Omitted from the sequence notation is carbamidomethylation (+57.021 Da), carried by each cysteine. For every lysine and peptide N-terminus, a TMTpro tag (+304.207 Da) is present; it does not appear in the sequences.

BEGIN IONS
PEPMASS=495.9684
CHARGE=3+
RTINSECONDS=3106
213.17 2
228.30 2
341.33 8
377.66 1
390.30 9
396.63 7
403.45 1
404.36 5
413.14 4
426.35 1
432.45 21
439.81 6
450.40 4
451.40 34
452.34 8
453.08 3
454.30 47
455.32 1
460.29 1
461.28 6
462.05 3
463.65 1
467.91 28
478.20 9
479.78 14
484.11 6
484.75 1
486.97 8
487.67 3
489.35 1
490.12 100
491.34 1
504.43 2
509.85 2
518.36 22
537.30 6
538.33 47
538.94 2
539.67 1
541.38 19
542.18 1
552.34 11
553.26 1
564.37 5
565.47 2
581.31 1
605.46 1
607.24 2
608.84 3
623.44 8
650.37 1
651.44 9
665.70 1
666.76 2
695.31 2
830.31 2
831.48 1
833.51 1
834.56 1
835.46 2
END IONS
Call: YINPAATK
How sure: 0.98
Mods: only the fixed ones
Calculated monoisotopic mass: 1484.8848 Da
Error: -1.0 ppm
Matched intensity: 46%
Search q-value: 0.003
Protein: RING-type E3 ubiquitin-protein ligase PPIL2 (PPIL2, Q13356)
Position in protein: 483-490
Species: Homo sapiens
Residues whose order the peaks leave open: Y1-N3, P4-A5
Explained peaks:
m/z 451.40: y1
m/z 552.34: y2
m/z 623.44: y3
m/z 695.31: b3
m/z 432.45: b5(2+)
m/z 467.91: b6(2+)
m/z 518.36: b7(2+)
m/z 490.12: p-H2O(3+)
m/z 452.34: y1 13C
m/z 553.26: y2 13C

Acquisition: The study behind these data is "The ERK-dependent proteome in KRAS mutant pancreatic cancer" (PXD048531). The sample comes from Homo sapiens. Recorded for this sample: material: cultured cells; health: pancreatic ductal adenocarcinoma (KRAS mutant); extract: total peptides (global proteome); multiplexed conditions: SCH772984 1 uM vs vehicle (DMSO), 1 h and 24 h; fraction: 16. enzyme=trypsin. Fragmentation by CID; spectra measured on Orbitrap Fusion Lumos. Fragment tolerance: 0.5 m/z.